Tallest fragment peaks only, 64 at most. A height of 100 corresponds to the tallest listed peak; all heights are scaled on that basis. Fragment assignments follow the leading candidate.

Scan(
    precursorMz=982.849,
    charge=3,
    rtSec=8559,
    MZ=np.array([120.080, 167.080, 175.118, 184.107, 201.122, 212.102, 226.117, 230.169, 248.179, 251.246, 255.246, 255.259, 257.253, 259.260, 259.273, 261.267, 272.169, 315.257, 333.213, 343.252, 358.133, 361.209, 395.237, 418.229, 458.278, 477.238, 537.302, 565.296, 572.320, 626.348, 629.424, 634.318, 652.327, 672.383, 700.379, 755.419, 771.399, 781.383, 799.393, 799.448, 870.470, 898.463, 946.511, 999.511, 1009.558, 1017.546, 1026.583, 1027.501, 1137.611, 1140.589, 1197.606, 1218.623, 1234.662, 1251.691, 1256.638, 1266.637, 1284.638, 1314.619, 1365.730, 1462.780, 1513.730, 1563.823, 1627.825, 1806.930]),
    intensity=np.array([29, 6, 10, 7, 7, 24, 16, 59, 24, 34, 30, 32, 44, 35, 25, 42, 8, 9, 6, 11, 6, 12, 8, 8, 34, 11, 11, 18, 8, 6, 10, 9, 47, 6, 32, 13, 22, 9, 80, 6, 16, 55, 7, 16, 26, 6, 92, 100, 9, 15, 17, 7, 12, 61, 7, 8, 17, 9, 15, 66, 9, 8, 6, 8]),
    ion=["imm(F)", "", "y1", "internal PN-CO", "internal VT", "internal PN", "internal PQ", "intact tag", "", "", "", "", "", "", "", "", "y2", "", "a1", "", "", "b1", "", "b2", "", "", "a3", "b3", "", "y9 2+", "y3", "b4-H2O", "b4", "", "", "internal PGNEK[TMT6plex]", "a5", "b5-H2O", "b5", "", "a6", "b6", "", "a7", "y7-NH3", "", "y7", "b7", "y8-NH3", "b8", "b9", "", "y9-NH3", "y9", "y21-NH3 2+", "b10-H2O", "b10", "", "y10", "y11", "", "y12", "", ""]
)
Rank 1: [TMT6plex]-MGFSFVEIGSVTPNPQPGNEK[TMT6plex]PR (prob. 99%)
Elemental formula: C126[13C]8H210N32[15N]2O38S
Calculated mass: 2945.5475 Da
Intensity explained: 68%
Protein: Dihydroorotate dehydrogenase (MGAL_10B048542, A0A8B6D674)
Protein positions: 114-136
Neutral mass: 2945.525 Da

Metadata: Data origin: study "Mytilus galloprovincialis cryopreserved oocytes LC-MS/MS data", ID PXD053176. Taxon: Mytilus galloprovincialis. The sample: material: oocytes; multiplexed conditions: seawater control, DMSO 1.5 M, ethylene glycol 1.5 M, each cryoprotectant with flash freezing or monitored slow freezing; fraction: 7. Enzyme: trypsin. The instrument used was LTQ Orbitrap Elite.